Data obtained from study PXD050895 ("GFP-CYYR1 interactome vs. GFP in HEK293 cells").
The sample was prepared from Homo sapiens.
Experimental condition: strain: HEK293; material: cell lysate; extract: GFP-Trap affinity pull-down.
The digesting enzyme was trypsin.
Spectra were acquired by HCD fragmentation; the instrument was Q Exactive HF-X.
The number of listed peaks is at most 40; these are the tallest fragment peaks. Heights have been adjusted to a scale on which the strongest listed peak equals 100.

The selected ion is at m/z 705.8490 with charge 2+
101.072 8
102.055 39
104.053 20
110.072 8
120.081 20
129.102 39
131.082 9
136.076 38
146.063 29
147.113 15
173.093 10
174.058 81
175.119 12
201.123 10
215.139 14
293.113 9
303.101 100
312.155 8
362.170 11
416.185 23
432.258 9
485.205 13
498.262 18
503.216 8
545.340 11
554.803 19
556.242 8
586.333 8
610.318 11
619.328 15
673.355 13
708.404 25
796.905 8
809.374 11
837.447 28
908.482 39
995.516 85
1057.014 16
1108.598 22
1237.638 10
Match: [Acetyl]-MELSAEYLREK, probability 99%
Elemental formula: C61H99N15O21S | Monoisotopic mass: 1409.6861 Da | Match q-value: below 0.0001 | Species: Homo sapiens | Measured neutral mass: 1409.683 Da | Order not shown by the fragments: R9-E10
Annotated peaks:
101.072 8 ?
102.055 39 Imm-E
104.053 20 Imm-M
110.072 8 ?
120.081 20 ?
129.102 39 y1-H2O
131.082 9 ?
136.076 38 Imm-Y
146.063 29 a1
147.113 15 y1
173.093 10 ?
174.058 81 b1
175.119 12 ?
201.123 10 internal LS
215.139 14 ?
293.113 9 internal EY
303.101 100 b2
312.155 8 ?
362.170 11 ?
416.185 23 b3
432.258 9 y3
485.205 13 b4-H2O
498.262 18 y8(2+)
503.216 8 b4
545.340 11 y4
554.803 19 y9(2+)
556.242 8 b5-H2O
586.333 8 ?
610.318 11 y10-H2O(2+)
619.328 15 y10(2+)
673.355 13 ?
708.404 25 y5
796.905 8 ?
809.374 11 ?
837.447 28 y6
908.482 39 y7
995.516 85 y8
1057.014 16 ?
1108.598 22 y9
1237.638 10 y10